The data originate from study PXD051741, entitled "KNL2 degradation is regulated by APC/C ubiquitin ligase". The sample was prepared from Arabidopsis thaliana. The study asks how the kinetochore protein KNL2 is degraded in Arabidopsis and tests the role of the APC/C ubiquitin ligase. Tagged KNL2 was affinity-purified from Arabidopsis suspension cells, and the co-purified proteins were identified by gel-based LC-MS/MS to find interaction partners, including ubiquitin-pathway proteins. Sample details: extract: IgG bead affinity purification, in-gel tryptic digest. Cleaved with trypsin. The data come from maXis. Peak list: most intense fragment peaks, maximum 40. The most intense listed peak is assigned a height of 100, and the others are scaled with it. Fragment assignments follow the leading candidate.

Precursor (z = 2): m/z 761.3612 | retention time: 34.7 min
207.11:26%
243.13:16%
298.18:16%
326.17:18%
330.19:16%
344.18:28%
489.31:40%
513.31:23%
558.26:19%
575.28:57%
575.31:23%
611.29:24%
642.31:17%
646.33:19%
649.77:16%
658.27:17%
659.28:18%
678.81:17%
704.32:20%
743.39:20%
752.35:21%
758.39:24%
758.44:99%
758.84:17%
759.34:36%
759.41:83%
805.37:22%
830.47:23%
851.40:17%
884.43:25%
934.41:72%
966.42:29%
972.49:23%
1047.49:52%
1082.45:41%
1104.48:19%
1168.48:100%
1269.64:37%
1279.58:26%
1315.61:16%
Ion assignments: {"934.41": "y8", "575.28": "y5", "1047.49": "y9", "344.18": "b3", "1279.58": "y11", "805.37": "y7", "752.35": "precursor-18^2+", "704.32": "y6", "558.26": "y5-17", "326.17": "b3-18", "243.13": "b2"}
Best match: LETMIETEPSESR 99%
PTMs: none
Elemental formula: C62H104N16O26S
Calculated monoisotopic mass: 1520.7028 Da
Intensity explained: 29%
Cleavages seen: 7 of 12
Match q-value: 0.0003
Observed mass: 1520.708 Da
Residues the ladder does not order: L1-E2, P9-R13